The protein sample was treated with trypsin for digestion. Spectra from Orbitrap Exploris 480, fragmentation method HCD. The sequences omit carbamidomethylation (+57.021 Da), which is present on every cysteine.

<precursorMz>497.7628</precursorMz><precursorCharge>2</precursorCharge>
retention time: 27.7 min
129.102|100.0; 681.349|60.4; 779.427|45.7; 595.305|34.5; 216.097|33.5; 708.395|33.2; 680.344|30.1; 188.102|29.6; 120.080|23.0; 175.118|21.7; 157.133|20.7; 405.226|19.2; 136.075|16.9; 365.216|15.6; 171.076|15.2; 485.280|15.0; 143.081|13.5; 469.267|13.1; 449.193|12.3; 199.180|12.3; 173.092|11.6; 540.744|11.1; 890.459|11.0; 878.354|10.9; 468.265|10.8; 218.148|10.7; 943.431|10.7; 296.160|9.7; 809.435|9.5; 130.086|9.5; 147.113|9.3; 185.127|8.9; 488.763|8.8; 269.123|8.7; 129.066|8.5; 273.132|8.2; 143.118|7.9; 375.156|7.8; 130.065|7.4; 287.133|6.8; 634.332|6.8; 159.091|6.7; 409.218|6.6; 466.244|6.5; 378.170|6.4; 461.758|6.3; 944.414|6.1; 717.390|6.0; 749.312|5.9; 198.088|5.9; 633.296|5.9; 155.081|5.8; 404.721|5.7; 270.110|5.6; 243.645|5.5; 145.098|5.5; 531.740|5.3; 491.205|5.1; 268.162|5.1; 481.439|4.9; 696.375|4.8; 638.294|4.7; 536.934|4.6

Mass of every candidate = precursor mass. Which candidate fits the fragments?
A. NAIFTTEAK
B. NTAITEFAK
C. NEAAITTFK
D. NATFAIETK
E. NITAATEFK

Best fit: B
Matching the b and y ions to the spectrum gives 4 for A, 8 for B, 1 for C, 5 for D and 2 for E.

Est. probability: 99%
Fragment assignments:
  120.080 imm(F)
  129.102 y1-H2O
  130.086 y1-NH3
  147.113 y1
  188.102 a2
  198.088 b2-H2O
  216.097 b2
  218.148 y2
  269.123 b3-H2O
  270.110 b3-NH3
  287.133 b3
  365.216 y3
  595.305 y5
  708.395 y6
  779.427 y7